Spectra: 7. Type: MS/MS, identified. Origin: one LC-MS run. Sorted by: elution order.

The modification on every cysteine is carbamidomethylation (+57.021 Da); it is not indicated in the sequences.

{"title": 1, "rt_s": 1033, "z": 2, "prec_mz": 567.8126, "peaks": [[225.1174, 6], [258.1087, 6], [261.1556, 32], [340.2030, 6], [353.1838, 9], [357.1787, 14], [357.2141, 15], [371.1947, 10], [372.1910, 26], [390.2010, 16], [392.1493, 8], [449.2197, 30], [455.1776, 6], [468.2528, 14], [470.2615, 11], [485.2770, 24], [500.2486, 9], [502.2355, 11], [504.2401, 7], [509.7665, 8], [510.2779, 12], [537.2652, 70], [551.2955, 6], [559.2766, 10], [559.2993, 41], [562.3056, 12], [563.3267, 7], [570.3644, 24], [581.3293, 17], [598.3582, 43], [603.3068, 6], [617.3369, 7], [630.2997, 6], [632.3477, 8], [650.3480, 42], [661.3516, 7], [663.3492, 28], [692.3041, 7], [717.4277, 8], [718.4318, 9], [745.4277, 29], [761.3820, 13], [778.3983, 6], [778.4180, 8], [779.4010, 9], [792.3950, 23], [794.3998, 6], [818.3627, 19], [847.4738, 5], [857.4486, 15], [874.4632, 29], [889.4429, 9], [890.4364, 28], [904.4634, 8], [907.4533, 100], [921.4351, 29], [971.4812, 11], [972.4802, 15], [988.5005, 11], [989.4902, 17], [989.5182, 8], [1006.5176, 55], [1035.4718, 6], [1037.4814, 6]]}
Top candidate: KVEQLFENK [confident]
Fragment matches: 261.1556 [y2] | 390.2010 [y3] | 537.2652 [y4] | 650.3480 [y5] | 778.4180 [y6] | 907.4533 [y7] | 1006.5176 [y8] | 357.2141 [b3] | 485.2770 [b4] | 598.3582 [b5] | 745.4277 [b6] | 874.4632 [b7] | 988.5005 [b8] | 372.1910 [y3-H2O] | 632.3477 [y5-H2O] | 761.3820 [y6-NH3] | 889.4429 [y7-H2O] | 890.4364 [y7-NH3] | 989.4902 [y8-NH3] | 468.2528 [b4-NH3] | 581.3293 [b5-NH3] | 857.4486 [b7-NH3] | 971.4812 [b8-NH3] | 570.3644 [a5] | 717.4277 [a6] | 559.2993 [prec-NH3(2+)] | 258.1087 [int EQ] | 353.1838 [int EQL-H2O] | 357.1787 [int VEQ] | 371.1947 [int EQL] | 470.2615 [int VEQL]
Likely also present: VNEETIAACK (2+, m/z 567.78): 449.2197 [y4] | 562.3056 [y5] | 663.3492 [y6] | 792.3950 [y7] | 921.4351 [y8]

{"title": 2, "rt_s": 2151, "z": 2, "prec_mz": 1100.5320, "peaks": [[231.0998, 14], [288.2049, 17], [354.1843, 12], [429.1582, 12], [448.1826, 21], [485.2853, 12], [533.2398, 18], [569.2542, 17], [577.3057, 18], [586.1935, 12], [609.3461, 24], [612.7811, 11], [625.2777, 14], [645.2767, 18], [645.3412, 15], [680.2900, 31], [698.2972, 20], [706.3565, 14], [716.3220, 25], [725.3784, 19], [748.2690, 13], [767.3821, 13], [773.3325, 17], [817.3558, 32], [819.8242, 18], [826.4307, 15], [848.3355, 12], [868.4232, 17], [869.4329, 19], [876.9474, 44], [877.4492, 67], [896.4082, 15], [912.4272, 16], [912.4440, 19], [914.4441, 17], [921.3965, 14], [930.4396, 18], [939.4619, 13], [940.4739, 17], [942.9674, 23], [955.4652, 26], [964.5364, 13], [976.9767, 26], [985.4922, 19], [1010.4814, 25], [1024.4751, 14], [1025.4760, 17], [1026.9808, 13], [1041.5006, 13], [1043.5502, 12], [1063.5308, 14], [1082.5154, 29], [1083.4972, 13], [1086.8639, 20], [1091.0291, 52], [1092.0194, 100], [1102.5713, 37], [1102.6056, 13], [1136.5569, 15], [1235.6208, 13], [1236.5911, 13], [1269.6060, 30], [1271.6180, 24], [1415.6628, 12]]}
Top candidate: YQNGNGFALTATHTDSPHLR [probable]
Fragment matches: 288.2049 [y2] | 609.3461 [y5] | 1063.5308 [y9] | 1235.6208 [y11] | 869.4329 [y16(2+)] | 706.3565 [y6-H2O] | 1010.4814 [y19-NH3(2+)] | 1092.0194 [prec-NH3(2+)]

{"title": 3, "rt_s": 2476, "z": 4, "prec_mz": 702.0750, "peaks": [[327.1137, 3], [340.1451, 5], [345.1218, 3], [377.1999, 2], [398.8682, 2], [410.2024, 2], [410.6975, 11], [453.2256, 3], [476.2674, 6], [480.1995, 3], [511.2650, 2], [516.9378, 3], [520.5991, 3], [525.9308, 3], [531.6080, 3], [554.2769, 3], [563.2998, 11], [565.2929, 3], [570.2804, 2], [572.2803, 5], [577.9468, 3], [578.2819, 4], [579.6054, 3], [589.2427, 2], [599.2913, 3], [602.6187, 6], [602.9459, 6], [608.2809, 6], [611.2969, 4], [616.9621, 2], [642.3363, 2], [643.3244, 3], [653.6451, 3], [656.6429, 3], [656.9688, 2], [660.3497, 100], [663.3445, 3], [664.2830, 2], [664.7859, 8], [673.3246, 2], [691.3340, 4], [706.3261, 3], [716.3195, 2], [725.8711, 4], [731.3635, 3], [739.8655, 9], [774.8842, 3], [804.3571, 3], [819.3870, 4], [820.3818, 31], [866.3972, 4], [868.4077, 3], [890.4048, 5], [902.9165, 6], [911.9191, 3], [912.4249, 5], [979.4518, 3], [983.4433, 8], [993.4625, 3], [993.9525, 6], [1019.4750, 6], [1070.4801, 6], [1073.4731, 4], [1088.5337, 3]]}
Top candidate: AHMLTHQAEKPSFPCSYCPSVMAR [confident]
Fragment matches: 377.1999 [y3] | 476.2674 [y4] | 563.2998 [y5] | 660.3497 [y6] | 820.3818 [y7] | 410.6975 [y7(2+)] | 983.4433 [y8] | 1070.4801 [y9] | 664.2830 [y11(2+)] | 993.9525 [y17(2+)] | 866.3972 [y22(3+)] | 340.1451 [b3] | 453.2256 [b4] | 554.2769 [b5] | 691.3340 [b6] | 819.3870 [b7] | 410.2024 [b7(2+)] | 1019.4750 [b9] | 739.8655 [b13(2+)] | 525.9308 [b14(3+)] | 868.4077 [b15(2+)] | 911.9191 [b16(2+)] | 608.2809 [b16(3+)] | 993.4625 [b17(2+)] | 1073.4731 [b18(2+)] | 642.3363 [y6-H2O] | 643.3244 [y6-NH3] | 673.3246 [b6-H2O] | 565.2929 [b10-H2O(2+)] | 731.3635 [b13-NH3(2+)] | 902.9165 [b16-H2O(2+)] | 663.3445 [a6] | 327.1137 [int PCS-H2O] | 345.1218 [int PCS] | 589.2427 [int PSFPC] | 912.4249 [b16(2+) M+1]

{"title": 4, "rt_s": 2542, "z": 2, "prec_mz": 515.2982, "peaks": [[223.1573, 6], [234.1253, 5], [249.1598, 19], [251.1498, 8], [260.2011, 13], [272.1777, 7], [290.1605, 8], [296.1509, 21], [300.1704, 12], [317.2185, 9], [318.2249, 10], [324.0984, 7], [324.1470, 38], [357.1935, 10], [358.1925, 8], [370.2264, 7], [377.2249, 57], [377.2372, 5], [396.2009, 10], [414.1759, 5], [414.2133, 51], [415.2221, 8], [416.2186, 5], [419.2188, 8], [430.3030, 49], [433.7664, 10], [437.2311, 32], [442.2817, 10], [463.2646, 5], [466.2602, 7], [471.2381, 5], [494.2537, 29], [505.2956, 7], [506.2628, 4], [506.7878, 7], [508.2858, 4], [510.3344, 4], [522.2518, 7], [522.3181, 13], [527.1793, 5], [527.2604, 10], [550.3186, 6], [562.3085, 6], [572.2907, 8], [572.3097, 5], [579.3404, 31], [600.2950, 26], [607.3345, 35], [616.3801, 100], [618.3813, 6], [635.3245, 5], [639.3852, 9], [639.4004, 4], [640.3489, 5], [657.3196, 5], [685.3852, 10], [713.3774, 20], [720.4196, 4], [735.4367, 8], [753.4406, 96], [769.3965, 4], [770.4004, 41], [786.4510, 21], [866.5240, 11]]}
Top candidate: YLHWIGIK [confident]
Fragment matches: 317.2185 [y3] | 430.3030 [y4] | 616.3801 [y5] | 753.4406 [y6] | 377.2249 [y6(2+)] | 866.5240 [y7] | 433.7664 [y7(2+)] | 414.2133 [b3] | 600.2950 [b4] | 713.3774 [b5] | 357.1935 [b5(2+)] | 770.4004 [b6] | 396.2009 [b3-H2O] | 249.1598 [a2] | 685.3852 [a5] | 506.7878 [prec-NH3(2+)] | 223.1573 [int LH-CO] | 251.1498 [int LH] | 272.1777 [int WI-CO] | 296.1509 [int HW-CO] | 300.1704 [int WI] | 324.1470 [int HW] | 437.2311 [int LHW] | 494.2537 [int HWIG]

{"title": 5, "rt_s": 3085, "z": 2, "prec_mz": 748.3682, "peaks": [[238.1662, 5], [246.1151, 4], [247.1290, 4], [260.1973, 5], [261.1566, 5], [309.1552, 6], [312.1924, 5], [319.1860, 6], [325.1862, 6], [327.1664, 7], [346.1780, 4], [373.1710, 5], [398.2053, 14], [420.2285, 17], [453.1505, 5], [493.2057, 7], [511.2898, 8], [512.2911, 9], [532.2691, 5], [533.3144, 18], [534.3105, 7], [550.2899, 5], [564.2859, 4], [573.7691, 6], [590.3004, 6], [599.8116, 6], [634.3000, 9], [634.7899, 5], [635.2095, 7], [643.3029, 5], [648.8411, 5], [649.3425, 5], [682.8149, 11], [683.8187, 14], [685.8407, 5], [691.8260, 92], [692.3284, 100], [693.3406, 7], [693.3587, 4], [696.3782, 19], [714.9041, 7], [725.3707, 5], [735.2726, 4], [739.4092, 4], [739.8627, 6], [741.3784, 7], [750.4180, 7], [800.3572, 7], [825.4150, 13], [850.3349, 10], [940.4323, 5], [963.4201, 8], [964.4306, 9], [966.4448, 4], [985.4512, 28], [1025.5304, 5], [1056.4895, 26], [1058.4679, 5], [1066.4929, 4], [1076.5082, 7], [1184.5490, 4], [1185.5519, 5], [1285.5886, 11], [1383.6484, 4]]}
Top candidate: IPTQACEYICLK [confident]
Fragment matches: 260.1973 [y2] | 420.2285 [y3] | 533.3144 [y4] | 696.3782 [y5] | 825.4150 [y6] | 985.4512 [y7] | 1056.4895 [y8] | 1184.5490 [y9] | 1285.5886 [y10] | 643.3029 [y10(2+)] | 691.8260 [y11(2+)] | 312.1924 [b3] | 511.2898 [b5] | 800.3572 [b7] | 963.4201 [b8] | 1076.5082 [b9] | 634.3000 [y10-H2O(2+)] | 634.7899 [y10-NH3(2+)] | 682.8149 [y11-H2O(2+)] | 739.8627 [prec-NH3(2+)] | 309.1552 [int PTQ-H2O] | 327.1664 [int PTQ] | 398.2053 [int PTQA] | 692.3284 [y11(2+) M+1] | 1185.5519 [y9 M+1]

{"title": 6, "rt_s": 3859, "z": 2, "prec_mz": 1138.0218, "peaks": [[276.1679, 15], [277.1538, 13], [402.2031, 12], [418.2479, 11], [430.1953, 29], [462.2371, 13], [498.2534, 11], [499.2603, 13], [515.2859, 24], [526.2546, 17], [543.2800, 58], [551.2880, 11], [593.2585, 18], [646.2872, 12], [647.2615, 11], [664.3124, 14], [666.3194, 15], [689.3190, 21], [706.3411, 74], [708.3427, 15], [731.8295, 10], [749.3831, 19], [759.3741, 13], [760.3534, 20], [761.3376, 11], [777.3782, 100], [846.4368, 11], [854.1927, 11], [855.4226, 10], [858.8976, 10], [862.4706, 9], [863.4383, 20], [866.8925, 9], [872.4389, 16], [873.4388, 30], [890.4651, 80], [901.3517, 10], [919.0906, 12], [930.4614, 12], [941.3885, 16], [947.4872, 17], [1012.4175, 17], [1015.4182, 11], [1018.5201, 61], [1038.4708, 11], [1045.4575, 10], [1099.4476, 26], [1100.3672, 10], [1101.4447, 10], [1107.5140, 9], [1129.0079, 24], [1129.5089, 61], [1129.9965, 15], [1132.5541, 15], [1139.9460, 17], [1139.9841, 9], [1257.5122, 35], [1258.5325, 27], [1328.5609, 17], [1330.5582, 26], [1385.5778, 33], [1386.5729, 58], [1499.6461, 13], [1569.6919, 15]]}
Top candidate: LSDNIYALGAGTSADCDFQTR [confident]
Fragment matches: 276.1679 [y2] | 551.2880 [y4] | 666.3194 [y5] | 941.3885 [y7] | 1012.4175 [y8] | 1099.4476 [y9] | 1257.5122 [y11] | 1328.5609 [y12] | 1385.5778 [y13] | 1569.6919 [y15] | 866.8925 [y16(2+)] | 430.1953 [b4] | 543.2800 [b5] | 706.3411 [b6] | 777.3782 [b7] | 890.4651 [b8] | 947.4872 [b9] | 1018.5201 [b10] | 526.2546 [b5-NH3] | 689.3190 [b6-NH3] | 759.3741 [b7-H2O] | 760.3534 [b7-NH3] | 872.4389 [b8-H2O] | 873.4388 [b8-NH3] | 930.4614 [b9-NH3] | 515.2859 [a5] | 749.3831 [a7] | 862.4706 [a8] | 1129.0079 [prec-H2O(2+)] | 1129.5089 [prec-NH3(2+)] | 277.1538 [int IY] | 462.2371 [int NIYA]

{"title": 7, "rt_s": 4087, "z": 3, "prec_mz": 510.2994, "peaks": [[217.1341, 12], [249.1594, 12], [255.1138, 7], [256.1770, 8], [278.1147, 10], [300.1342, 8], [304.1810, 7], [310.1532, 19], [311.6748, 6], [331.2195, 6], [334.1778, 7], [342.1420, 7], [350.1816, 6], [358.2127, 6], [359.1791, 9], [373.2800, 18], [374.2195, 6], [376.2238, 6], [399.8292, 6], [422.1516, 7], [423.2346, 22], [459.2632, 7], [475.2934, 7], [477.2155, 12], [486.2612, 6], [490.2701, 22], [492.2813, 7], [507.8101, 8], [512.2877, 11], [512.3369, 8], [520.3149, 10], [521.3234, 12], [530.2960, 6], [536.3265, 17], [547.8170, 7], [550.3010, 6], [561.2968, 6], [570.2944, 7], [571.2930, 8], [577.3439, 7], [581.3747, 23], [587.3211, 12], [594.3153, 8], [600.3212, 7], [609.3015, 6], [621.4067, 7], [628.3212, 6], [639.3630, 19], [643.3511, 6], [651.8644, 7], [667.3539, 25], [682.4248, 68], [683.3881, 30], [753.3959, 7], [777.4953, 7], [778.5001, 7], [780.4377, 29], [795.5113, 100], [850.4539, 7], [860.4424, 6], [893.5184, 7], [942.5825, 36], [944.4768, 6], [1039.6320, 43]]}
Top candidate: VLYNPFITAHLIK [confident]
Fragment matches: 373.2800 [y3] | 581.3747 [y5] | 682.4248 [y6] | 795.5113 [y7] | 942.5825 [y8] | 1039.6320 [y9] | 520.3149 [y9(2+)] | 577.3439 [y10(2+)] | 376.2238 [b3] | 490.2701 [b4] | 587.3211 [b5] | 777.4953 [y7-H2O] | 358.2127 [b3-H2O] | 570.2944 [b5-NH3] | 683.3881 [b12-NH3(2+)] | 278.1147 [int YN] | 310.1532 [int TAH] | 423.2346 [int ITAH] | 459.2632 [int PFIT] | 530.2960 [int PFITA] | 667.3539 [int PFITAH]

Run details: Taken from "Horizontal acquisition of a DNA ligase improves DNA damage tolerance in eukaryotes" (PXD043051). The sample derives from Adineta vaga. Sample conditions: material: whole animal soluble protein extract. Digestion: trypsin. Mass spectrometer used: timsTOF Pro.